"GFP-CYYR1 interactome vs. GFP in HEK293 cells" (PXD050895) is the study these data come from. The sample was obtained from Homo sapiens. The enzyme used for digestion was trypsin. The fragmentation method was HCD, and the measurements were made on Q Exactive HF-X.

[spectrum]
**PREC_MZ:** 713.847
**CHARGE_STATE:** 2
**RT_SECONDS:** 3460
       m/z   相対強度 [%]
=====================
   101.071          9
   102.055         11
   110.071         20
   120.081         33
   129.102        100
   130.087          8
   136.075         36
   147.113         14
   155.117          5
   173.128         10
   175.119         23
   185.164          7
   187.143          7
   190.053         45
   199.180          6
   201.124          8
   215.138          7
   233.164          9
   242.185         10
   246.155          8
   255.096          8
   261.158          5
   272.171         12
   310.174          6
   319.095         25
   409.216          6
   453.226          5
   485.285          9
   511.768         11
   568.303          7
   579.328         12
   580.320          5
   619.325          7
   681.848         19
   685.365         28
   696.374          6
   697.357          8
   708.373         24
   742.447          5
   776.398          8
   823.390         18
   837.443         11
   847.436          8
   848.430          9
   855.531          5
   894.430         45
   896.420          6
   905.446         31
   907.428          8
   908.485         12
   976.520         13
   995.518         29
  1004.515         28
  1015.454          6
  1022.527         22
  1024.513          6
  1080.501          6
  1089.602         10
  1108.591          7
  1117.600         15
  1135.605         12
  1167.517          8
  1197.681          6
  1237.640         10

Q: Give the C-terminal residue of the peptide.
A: Lysine [K].

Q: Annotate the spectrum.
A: 147.113 (y(1)) | 837.443 (y(6)) | 908.485 (y(7)) | 995.518 (y(8)) | 1108.591 (y(9)) | 1237.640 (y(10)) | 619.325 (y(10)++) | 190.053 (b(1)) | 319.095 (b(2)) | 129.102 (y(1)-H2O) | 130.087 (y(1)-NH3) | 255.096 (b(2)-CH4SO) | 681.848 (p-CH4SO++) | 102.055 (imm E) | 136.075 (imm Y)

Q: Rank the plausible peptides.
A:
  [Acetyl]-M[Oxidation]ELSAEYLREK (prob. 0.99)

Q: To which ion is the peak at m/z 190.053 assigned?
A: m/z 190.053 = b(1); the first residue (M), charge 1+.

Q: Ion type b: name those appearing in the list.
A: b1 and b2.

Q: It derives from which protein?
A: BolA-like protein 2 (BOLA2, Q9H3K6), residues 1 to 11.

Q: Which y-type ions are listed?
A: y1, y6, y7, y8, y9 and y10.